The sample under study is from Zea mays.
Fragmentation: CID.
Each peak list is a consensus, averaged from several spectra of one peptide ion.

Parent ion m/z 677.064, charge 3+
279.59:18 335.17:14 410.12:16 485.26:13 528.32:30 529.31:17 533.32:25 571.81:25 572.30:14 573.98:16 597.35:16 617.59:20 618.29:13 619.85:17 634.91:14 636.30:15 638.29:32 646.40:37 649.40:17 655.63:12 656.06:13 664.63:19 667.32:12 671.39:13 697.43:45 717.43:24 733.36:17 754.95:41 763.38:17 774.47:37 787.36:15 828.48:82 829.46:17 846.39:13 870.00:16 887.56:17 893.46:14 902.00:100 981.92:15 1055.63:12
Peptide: LLM(ox)FDPIKPALGAIVSSLK (confident)
Formula: C95H161N21O25S | Theoretical neutral mass: 2028.1693 Da | Share of listed intensity explained: 64% | Backbone bonds with an ion: 11 of 18 | Order not shown by the fragments: I7-K8, P9-A10, V15-K19
Assignments: 902.00: y17(2+); 828.48: y16(2+); 697.43: y14(2+); 754.95: y15(2+); 646.40: y6; 774.47: y8; 528.32: y11(2+); 533.32: y5; 571.81: b10(2+); 717.43: y7; 619.85: b11-NH3(2+); 887.56: y9; 733.36: b6; 870.00: y17-CH4SO(2+); 636.30: b5; 893.46: y17-NH3(2+); 572.30: b5-CH4SO; 671.39: p-NH3(3+); 618.29: b5-H2O; 1055.63: y11